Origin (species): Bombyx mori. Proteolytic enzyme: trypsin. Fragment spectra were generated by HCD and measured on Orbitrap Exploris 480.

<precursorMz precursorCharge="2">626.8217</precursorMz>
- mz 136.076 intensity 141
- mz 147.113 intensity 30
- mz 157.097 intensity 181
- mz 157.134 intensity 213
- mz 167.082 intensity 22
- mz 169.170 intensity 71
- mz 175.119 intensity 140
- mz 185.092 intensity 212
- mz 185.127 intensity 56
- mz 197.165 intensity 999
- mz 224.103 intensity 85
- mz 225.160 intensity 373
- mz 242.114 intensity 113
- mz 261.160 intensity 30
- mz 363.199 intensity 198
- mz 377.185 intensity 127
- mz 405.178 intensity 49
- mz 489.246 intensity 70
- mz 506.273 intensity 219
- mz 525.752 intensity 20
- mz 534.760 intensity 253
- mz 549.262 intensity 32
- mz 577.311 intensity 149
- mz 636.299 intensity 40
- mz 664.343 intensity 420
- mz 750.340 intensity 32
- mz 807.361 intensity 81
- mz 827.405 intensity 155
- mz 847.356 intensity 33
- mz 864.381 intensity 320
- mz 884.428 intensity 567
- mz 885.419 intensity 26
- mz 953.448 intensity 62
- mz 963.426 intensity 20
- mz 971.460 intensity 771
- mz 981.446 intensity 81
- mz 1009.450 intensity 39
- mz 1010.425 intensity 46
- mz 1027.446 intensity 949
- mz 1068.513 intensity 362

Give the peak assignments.
y1 +R (175.119), y4 +PAY (506.273), y5 +A (577.311), y6 +S (664.343), y7 +Y (827.405), y8 +G (884.428), y9 +S (971.460), y10 +P (1068.513), y10^2 (534.760), b2 +AL (185.127), y4-NH3 (489.246), y9-H2O (953.448), y10-H2O^2 (525.752), a2 (157.134), int. PS-CO (157.097), int. PS-H2O (167.082), int. PS (185.092), int. PSG-H2O (224.103), int. PSG (242.114), int. PSGY (405.178), Imm-Y (136.076)

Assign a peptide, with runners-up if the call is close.
ALPSGYSAPAYR, very high

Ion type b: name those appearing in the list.
b2.